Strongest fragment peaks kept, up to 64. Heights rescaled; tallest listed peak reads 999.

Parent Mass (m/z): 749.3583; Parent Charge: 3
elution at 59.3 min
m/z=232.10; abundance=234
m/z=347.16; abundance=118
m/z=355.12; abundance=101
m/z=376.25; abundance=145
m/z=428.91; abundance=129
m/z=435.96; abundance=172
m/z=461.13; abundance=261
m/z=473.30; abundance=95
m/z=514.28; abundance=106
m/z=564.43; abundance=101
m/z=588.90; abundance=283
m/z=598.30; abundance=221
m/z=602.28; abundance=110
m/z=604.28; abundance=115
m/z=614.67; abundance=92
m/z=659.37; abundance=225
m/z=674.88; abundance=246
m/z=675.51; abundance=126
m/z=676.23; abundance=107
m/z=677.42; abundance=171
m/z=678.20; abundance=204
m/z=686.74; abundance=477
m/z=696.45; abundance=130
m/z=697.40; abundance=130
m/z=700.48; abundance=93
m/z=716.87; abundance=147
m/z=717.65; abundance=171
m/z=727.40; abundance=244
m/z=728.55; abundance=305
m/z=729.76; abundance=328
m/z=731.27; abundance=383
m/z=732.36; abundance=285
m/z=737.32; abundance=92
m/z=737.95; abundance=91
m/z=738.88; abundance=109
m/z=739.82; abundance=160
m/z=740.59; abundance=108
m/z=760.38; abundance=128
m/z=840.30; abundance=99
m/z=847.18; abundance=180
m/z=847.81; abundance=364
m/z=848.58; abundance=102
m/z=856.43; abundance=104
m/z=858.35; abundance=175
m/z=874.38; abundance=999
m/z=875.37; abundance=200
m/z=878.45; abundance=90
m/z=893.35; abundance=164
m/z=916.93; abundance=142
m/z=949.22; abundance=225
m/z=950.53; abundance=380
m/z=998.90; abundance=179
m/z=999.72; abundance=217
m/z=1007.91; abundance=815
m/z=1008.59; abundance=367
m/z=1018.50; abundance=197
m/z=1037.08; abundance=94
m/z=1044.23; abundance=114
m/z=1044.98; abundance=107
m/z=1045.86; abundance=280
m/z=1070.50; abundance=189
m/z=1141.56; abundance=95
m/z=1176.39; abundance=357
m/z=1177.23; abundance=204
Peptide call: (+229.16)-DGAWTNPVGTC(+57.02)LFHNN(+0.98)GR - 99%
Modifications: a TMT 6/10/11-plex tag on the N-terminus, carbamidomethylation on C11 and deamidation on N16
Elemental formula: C94[13C]4H145N28[15N]O30S
Monoisotopic mass: 2245.0537 Da
Precursor mass error: -0.3 ppm
Share of listed intensity explained: 46%
Bond coverage: 12 of 17
Stretches of unproven order: D1-A3, P7-V8, L12-F13, G17-R18
Marked peaks:
m/z=232.10; abundance=234; assignment=y2
m/z=347.16; abundance=118; assignment=y3
m/z=355.12; abundance=101; assignment=n/a
m/z=376.25; abundance=145; assignment=n/a
m/z=428.91; abundance=129; assignment=n/a
m/z=435.96; abundance=172; assignment=n/a
m/z=461.13; abundance=261; assignment=y4
m/z=473.30; abundance=95; assignment=b3
m/z=514.28; abundance=106; assignment=n/a
m/z=564.43; abundance=101; assignment=b9(2+)
m/z=588.90; abundance=283; assignment=y10(2+)
m/z=598.30; abundance=221; assignment=y5
m/z=602.28; abundance=110; assignment=n/a
m/z=604.28; abundance=115; assignment=n/a
m/z=614.67; abundance=92; assignment=n/a
m/z=659.37; abundance=225; assignment=b4
m/z=674.88; abundance=246; assignment=n/a
m/z=675.51; abundance=126; assignment=n/a
m/z=676.23; abundance=107; assignment=n/a
m/z=677.42; abundance=171; assignment=n/a
m/z=678.20; abundance=204; assignment=n/a
m/z=686.74; abundance=477; assignment=y12(2+)
m/z=696.45; abundance=130; assignment=n/a
m/z=697.40; abundance=130; assignment=n/a
m/z=700.48; abundance=93; assignment=n/a
m/z=716.87; abundance=147; assignment=n/a
m/z=717.65; abundance=171; assignment=n/a
m/z=727.40; abundance=244; assignment=n/a
m/z=728.55; abundance=305; assignment=n/a
m/z=729.76; abundance=328; assignment=n/a
m/z=731.27; abundance=383; assignment=n/a
m/z=732.36; abundance=285; assignment=n/a
m/z=737.32; abundance=92; assignment=n/a
m/z=737.95; abundance=91; assignment=n/a
m/z=738.88; abundance=109; assignment=n/a
m/z=739.82; abundance=160; assignment=n/a
m/z=740.59; abundance=108; assignment=n/a
m/z=760.38; abundance=128; assignment=b5
m/z=840.30; abundance=99; assignment=y7-18
m/z=847.18; abundance=180; assignment=n/a
m/z=847.81; abundance=364; assignment=n/a
m/z=848.58; abundance=102; assignment=n/a
m/z=856.43; abundance=104; assignment=b6-18
m/z=858.35; abundance=175; assignment=y7
m/z=874.38; abundance=999; assignment=b6
m/z=875.37; abundance=200; assignment=b6 M+1
m/z=878.45; abundance=90; assignment=n/a
m/z=893.35; abundance=164; assignment=b14(2+)
m/z=916.93; abundance=142; assignment=n/a
m/z=949.22; abundance=225; assignment=n/a
m/z=950.53; abundance=380; assignment=b15(2+)
m/z=998.90; abundance=179; assignment=n/a
m/z=999.72; abundance=217; assignment=n/a
m/z=1007.91; abundance=815; assignment=b16(2+)
m/z=1008.59; abundance=367; assignment=n/a
m/z=1018.50; abundance=197; assignment=y8
m/z=1037.08; abundance=94; assignment=n/a
m/z=1044.23; abundance=114; assignment=n/a
m/z=1044.98; abundance=107; assignment=n/a
m/z=1045.86; abundance=280; assignment=n/a
m/z=1070.50; abundance=189; assignment=b8
m/z=1141.56; abundance=95; assignment=n/a
m/z=1176.39; abundance=357; assignment=y10
m/z=1177.23; abundance=204; assignment=y10 M+1

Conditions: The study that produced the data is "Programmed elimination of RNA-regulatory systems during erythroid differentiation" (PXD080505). Species listed for the study: Homo sapiens and Mus musculus. Conditions of this sample: material: sorted blood reticulocytes; method: TMT multiplexed, SPS-MS3 with FAIMS; fraction: BPRP fraction 06. Digestion enzyme: trypsin. Fragmentation technique: CID. Fragments were measured at unit resolution, so match them within 0.5 m/z.